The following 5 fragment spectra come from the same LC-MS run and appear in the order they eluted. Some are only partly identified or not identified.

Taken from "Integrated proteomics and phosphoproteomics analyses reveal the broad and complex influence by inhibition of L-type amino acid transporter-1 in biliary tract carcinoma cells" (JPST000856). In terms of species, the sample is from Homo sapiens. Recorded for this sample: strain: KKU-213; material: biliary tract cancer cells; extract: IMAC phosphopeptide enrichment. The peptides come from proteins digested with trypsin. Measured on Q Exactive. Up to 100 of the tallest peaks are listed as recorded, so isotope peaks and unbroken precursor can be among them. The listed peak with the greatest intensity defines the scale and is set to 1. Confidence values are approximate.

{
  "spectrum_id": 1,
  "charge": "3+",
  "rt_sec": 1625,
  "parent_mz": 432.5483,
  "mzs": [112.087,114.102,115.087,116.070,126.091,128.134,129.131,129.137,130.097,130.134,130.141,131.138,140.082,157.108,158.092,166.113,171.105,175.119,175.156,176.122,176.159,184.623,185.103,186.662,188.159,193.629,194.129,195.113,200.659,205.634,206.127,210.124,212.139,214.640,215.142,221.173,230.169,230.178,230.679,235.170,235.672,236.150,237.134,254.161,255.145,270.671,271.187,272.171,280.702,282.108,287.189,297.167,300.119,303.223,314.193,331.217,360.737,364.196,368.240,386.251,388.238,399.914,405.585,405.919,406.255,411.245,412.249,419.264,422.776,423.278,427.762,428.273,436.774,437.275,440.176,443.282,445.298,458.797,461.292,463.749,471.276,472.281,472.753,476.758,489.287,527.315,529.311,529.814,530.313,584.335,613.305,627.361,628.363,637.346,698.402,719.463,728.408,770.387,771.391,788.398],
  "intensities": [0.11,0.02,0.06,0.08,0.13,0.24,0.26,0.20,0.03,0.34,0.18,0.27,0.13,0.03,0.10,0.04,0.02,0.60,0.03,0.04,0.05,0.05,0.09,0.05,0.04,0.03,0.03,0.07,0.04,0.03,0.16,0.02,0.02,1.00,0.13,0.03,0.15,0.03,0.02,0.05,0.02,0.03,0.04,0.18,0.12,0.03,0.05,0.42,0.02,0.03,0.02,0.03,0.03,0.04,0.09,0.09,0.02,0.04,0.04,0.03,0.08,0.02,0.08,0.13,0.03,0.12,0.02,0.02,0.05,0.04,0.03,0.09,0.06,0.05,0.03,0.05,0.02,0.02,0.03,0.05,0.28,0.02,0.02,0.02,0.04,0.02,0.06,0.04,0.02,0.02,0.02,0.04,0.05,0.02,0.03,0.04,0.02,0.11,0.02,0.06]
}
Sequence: [+229.1629]-TGT[+79.9663]PSDPRR
Chance of being right: 0.90
Could also be: [+229.1629]-TGTPS[+79.9663]DPRR 0.05
Modified residues: a TMT 6/10/11-plex tag on the N-terminus and phosphorylation on T3
Neutral mass: 1294.623 Da
Order taken from the database: P4-D6
Peak annotations (best match): [(175.12, "y1"), (166.11, "y2²⁺"), (428.27, "y3"), (214.64, "y3²⁺"), (364.20, "y6²⁺"), (331.22, "b1"), (388.24, "b2"), (157.11, "y1-H2O"), (158.09, "y1-NH3"), (314.19, "y2-NH3"), (411.25, "y3-NH3"), (206.13, "y3-NH3²⁺"), (613.31, "y5-NH3"), (471.28, "b3-H3PO4"), (770.39, "b6-H3PO4"), (303.22, "a1"), (254.16, "internal-PR"), (282.11, "internal-PSD-H2O"), (300.12, "internal-PSD"), (112.09, "Imm-R-NH3"), (230.17, "tag ion"), (128.13, "reporter ion"), (129.13, "reporter ion"), (129.14, "reporter ion"), (130.13, "reporter ion"), (130.14, "reporter ion"), (131.14, "reporter ion"), (176.12, "y1 13C"), (215.14, "y3²⁺ 13C"), (412.25, "y3-NH3 13C"), (472.28, "b3-H3PO4 13C"), (771.39, "b6-H3PO4 13C")]

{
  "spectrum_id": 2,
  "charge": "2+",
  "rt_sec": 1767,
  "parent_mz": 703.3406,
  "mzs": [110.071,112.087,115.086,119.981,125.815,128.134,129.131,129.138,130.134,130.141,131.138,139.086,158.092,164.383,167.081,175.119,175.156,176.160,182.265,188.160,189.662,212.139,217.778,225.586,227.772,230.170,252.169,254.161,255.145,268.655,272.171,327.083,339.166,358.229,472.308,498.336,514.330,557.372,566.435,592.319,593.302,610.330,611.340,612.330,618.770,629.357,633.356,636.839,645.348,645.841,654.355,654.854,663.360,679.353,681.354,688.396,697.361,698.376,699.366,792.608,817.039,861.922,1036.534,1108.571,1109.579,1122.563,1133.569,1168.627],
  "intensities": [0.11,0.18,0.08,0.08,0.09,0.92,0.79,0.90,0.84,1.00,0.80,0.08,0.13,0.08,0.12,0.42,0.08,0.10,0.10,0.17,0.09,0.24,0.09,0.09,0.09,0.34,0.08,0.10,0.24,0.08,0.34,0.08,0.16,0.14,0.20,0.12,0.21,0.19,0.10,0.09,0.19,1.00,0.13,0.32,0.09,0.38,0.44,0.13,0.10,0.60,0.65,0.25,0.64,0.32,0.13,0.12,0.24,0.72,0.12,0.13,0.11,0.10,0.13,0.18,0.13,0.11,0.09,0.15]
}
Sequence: [+229.1629]-GARDS[+79.9663]PPGSPR
Chance of being right: 0.98
Modified residues: a TMT 6/10/11-plex tag on the N-terminus and phosphorylation on S5
Neutral mass: 1404.667 Da
Order taken from the database: G1-A2, P6-S9
Peak annotations: [(175.12, "y1"), (272.17, "y2"), (610.33, "y6"), (358.23, "b2"), (514.33, "b3"), (629.36, "b4"), (158.09, "y1-NH3"), (254.16, "y2-H2O"), (255.15, "y2-NH3"), (592.32, "y6-H2O"), (593.30, "y6-NH3"), (679.35, "y7-H3PO4"), (612.33, "b4-NH3"), (698.38, "b5-H3PO4"), (1036.53, "b9-H3PO4"), (654.36, "parent-H3PO4²⁺"), (339.17, "internal-PPGS"), (112.09, "Imm-R-NH3"), (230.17, "tag ion"), (128.13, "reporter ion"), (129.13, "reporter ion"), (129.14, "reporter ion"), (130.13, "reporter ion"), (130.14, "reporter ion"), (131.14, "reporter ion"), (654.85, "parent-H3PO4²⁺ 13C")]

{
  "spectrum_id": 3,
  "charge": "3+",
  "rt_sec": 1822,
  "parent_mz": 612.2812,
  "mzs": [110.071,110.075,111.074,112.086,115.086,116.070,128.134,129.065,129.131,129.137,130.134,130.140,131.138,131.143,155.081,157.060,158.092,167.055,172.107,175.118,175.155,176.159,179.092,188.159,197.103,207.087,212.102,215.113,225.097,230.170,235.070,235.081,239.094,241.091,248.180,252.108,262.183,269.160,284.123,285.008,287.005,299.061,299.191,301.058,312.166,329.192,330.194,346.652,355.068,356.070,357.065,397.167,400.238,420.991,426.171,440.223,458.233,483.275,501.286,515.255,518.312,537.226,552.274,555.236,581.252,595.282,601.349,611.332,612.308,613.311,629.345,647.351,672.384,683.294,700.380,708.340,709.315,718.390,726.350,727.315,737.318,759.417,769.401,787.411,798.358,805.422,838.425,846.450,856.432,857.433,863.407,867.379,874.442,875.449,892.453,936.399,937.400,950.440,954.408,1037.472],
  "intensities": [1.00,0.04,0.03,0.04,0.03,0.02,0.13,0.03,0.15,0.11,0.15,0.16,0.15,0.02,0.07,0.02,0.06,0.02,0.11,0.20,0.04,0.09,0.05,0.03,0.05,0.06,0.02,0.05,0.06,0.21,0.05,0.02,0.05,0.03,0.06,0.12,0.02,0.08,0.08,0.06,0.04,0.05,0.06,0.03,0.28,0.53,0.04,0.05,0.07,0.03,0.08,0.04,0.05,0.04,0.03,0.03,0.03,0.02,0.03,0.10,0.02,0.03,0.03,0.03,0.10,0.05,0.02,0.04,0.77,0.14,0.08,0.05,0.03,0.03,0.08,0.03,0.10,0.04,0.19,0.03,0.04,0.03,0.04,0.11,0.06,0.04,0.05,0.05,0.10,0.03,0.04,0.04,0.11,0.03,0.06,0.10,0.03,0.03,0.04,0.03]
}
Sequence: [+229.1629]-S[+79.9663]TTQASSHNPGEPGR
Chance of being right: 0.65
Could also be: [+229.1629]-ST[+79.9663]TQASSHNPGEPGR 0.30
Neutral mass: 1833.822 Da
Peak annotations (best match): [(175.12, "y1"), (329.19, "y3"), (458.23, "y4"), (515.26, "y5"), (726.35, "y7"), (863.41, "y8"), (950.44, "y9"), (1037.47, "y10"), (397.17, "b1"), (727.32, "b4"), (798.36, "b5"), (158.09, "y1-NH3"), (215.11, "y2-NH3"), (312.17, "y3-NH3"), (440.22, "y4-H2O"), (595.28, "y6-NH3"), (708.34, "y7-H2O"), (400.24, "b2-H3PO4"), (501.29, "b3-H3PO4"), (581.25, "b3-H2O"), (629.35, "b4-H3PO4"), (709.32, "b4-H2O"), (700.38, "b5-H3PO4"), (787.41, "b6-H3PO4"), (867.38, "b6-H2O"), (874.44, "b7-H3PO4"), (954.41, "b7-H2O"), (155.08, "internal-PG"), (197.10, "internal-SH-CO"), (207.09, "internal-SH-H2O"), (212.10, "internal-NP"), (225.10, "internal-SH"), (252.11, "internal-HN"), (284.12, "internal-PGE"), (426.17, "internal-SSHN"), (110.07, "Imm-H"), (112.09, "Imm-R-NH3"), (230.17, "tag ion"), (128.13, "reporter ion"), (129.13, "reporter ion"), (129.14, "reporter ion"), (130.13, "reporter ion"), (130.14, "reporter ion"), (131.14, "reporter ion"), (131.14, "reporter ion"), (111.07, "Imm-H 13C"), (330.19, "y3 13C"), (875.45, "b7-H3PO4 13C")]

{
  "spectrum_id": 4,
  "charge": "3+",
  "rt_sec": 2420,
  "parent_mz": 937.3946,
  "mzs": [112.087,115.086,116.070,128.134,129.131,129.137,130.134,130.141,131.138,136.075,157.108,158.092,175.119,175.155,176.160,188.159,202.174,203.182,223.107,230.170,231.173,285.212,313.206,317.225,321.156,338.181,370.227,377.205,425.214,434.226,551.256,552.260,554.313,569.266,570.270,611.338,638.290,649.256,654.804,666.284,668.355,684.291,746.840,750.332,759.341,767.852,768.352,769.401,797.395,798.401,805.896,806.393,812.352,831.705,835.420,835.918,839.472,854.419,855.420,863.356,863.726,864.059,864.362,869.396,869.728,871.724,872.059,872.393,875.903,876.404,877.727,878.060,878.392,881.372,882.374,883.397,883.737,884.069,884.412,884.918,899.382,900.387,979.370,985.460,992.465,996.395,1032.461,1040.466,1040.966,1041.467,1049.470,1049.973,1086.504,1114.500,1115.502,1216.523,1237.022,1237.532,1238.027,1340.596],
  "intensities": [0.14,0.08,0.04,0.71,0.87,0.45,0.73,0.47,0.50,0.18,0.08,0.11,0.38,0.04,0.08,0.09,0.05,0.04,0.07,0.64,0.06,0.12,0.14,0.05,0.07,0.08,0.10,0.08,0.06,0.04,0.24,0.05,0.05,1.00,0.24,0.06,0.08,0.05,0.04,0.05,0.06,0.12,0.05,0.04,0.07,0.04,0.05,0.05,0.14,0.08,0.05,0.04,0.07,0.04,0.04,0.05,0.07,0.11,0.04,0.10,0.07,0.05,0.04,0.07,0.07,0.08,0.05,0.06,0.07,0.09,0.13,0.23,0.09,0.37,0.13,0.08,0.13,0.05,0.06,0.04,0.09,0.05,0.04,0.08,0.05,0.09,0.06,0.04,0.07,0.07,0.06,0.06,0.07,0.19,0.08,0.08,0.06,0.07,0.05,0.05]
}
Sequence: [+229.1629]-M[+15.9949]GPSGGEGMEPERRDS[+79.9663]QDGSSYR
Chance of being right: 0.90
Modified residues: a TMT 6/10/11-plex tag on the N-terminus, oxidation on M1 and phosphorylation on S16
Neutral mass: 2809.162 Da
Order taken from the database: P3-M9, E10-S16, G19-S20
Peak annotations: [(175.12, "y1"), (338.18, "y2"), (425.21, "y3"), (569.27, "y5"), (684.29, "y6"), (812.35, "y7"), (881.37, "y14²⁺"), (377.21, "b1"), (434.23, "b2"), (1049.47, "b9"), (157.11, "y1-H2O"), (158.09, "y1-NH3"), (321.16, "y2-NH3"), (551.26, "y5-H2O"), (666.28, "y6-H2O"), (996.40, "y9-H3PO4"), (654.80, "y11-H3PO4²⁺"), (767.85, "y13-H3PO4²⁺"), (370.23, "b2-CH4SO"), (554.31, "b4-CH4SO"), (611.34, "b5-CH4SO"), (668.36, "b6-CH4SO"), (797.40, "b7-CH4SO"), (854.42, "b8-CH4SO"), (985.46, "b9-CH4SO"), (1114.50, "b10-CH4SO"), (1340.60, "b12-CH4SO"), (112.09, "Imm-R-NH3"), (136.08, "Imm-Y"), (230.17, "tag ion"), (128.13, "reporter ion"), (129.13, "reporter ion"), (129.14, "reporter ion"), (130.13, "reporter ion"), (130.14, "reporter ion"), (131.14, "reporter ion"), (231.17, "tag ion 13C"), (552.26, "y5-H2O 13C"), (570.27, "y5 13C"), (768.35, "y13-H3PO4²⁺ 13C"), (798.40, "b7-CH4SO 13C"), (855.42, "b8-CH4SO 13C"), (1115.50, "b10-CH4SO 13C")]

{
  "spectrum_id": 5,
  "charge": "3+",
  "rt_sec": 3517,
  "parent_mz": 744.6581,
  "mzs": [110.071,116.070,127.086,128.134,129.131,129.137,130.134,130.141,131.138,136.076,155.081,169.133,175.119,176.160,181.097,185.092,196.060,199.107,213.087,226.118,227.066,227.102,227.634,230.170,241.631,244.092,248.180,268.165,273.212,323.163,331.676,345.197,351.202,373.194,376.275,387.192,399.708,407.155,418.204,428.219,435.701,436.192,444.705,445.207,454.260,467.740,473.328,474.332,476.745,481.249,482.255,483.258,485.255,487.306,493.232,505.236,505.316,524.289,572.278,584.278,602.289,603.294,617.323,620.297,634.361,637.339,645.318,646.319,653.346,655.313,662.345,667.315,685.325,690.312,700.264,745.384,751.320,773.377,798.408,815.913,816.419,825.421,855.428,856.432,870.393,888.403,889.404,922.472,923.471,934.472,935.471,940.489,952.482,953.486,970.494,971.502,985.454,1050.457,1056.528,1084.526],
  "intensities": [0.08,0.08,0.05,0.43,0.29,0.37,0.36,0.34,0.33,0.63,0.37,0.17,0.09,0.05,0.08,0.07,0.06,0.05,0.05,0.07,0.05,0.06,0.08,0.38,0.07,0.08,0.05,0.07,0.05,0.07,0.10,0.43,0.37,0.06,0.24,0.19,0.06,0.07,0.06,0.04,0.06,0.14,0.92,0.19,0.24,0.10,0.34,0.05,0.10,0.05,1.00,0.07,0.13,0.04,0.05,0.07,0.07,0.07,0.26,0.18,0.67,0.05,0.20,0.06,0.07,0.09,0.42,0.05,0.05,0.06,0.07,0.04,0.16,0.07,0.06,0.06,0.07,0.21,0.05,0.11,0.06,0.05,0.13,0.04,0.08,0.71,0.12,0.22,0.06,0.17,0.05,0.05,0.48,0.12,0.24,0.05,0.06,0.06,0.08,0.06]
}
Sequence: [+229.1629]-DHYQDPVPGIT[+79.9663]PSSSS[+79.9663]R
Chance of being right: 0.45
Could also be: [+229.1629]-DHYQDPVPGIT[+79.9663]PSSS[+79.9663]SR 0.25; [+229.1629]-DHYQDPVPGIT[+79.9663]PSS[+79.9663]SSR 0.20
Neutral mass: 2230.952 Da
Peak annotations (best match): [(175.12, "y1"), (700.26, "y6"), (345.20, "b1"), (482.26, "b2"), (241.63, "b2²⁺"), (645.32, "b3"), (323.16, "b3²⁺"), (773.38, "b4"), (387.19, "b4²⁺"), (888.40, "b5"), (444.71, "b5²⁺"), (985.45, "b6"), (493.23, "b6²⁺"), (1084.53, "b7"), (418.20, "y4-H3PO4"), (505.24, "y5-H3PO4"), (602.29, "y6-H3PO4"), (1050.46, "y10-H3PO4"), (870.39, "b5-H2O"), (435.70, "b5-H2O²⁺"), (436.19, "b5-NH3²⁺"), (454.26, "a2"), (617.32, "a3"), (745.38, "a4"), (1056.53, "a7"), (127.09, "internal-PG-CO"), (155.08, "internal-PG"), (185.09, "internal-PS"), (213.09, "internal-DP"), (244.09, "internal-QD"), (268.17, "internal-PGI"), (351.20, "internal-PVPG"), (407.16, "internal-YQD"), (110.07, "Imm-H"), (136.08, "Imm-Y"), (230.17, "tag ion"), (128.13, "reporter ion"), (129.13, "reporter ion"), (129.14, "reporter ion"), (130.13, "reporter ion"), (130.14, "reporter ion"), (131.14, "reporter ion"), (445.21, "b5²⁺ 13C"), (483.26, "b2 13C"), (603.29, "y6-H3PO4 13C"), (646.32, "b3 13C"), (889.40, "b5 13C")]